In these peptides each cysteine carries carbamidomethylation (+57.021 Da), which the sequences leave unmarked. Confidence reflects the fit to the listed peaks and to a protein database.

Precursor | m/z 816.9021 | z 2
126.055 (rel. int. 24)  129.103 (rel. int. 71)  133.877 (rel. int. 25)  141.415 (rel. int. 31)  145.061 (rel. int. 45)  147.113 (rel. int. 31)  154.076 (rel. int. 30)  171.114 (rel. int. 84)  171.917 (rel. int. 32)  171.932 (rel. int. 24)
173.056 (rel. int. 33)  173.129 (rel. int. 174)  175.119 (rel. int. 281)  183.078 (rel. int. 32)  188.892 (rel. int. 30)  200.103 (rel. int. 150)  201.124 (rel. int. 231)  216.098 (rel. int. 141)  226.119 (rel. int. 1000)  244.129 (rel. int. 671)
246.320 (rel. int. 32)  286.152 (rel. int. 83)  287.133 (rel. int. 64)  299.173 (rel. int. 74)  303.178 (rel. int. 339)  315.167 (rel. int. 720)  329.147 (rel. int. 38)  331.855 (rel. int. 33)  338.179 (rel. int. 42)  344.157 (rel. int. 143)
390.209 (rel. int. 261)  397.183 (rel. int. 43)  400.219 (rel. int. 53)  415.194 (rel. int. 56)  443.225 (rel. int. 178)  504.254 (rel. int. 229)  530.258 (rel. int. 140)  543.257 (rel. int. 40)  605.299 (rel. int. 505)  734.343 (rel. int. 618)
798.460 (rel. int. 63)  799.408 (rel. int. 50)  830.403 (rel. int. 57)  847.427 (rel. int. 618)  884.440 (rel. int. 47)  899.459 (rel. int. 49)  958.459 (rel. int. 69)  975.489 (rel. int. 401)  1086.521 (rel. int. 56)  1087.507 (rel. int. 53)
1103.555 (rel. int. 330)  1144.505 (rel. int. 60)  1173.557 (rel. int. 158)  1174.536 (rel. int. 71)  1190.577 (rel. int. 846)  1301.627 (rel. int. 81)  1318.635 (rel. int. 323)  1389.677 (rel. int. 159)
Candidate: [+43.0058]-TVAQSQQLETNSQR (99%)
Modifications: carbamylation on the N-terminus
Explained intensity: 83%
Backbone bonds with an ion: 13 of 13
Species: Homo sapiens
Observed mass: 1631.790 Da
Residues whose order the peaks leave open: none
Explained peaks: 145.061: b_1 | 171.114: internal VA | 175.119: y_1 | 200.103: internal AQ | 216.098: internal QS | 226.119: b_2-H2O | 244.129: b_2 | 286.152: y_2-NH3 | 287.133: internal AQS | 299.173: internal VAQ | 303.178: y_2 | 315.167: b_3 | 344.157: internal QSQ | 390.209: y_3 | 415.194: internal AQSQ | 443.225: b_4 | 504.254: y_4 | 530.258: b_5 | 605.299: y_5 | 734.343: y_6 | 830.403: y_7-NH3 | 847.427: y_7 | 899.459: b_8 | 958.459: y_8-NH3 | 975.489: y_8 | 1086.521: y_9-NH3 | 1173.557: y_10-NH3 | 1190.577: y_10 | 1318.635: y_11 | 1389.677: y_12

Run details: The material is from Homo sapiens. The sample: strain: HEK293T; material: cells; method: Q Exactive, data-dependent MS/MS. The proteins had been digested by trypsin. Fragmented using HCD.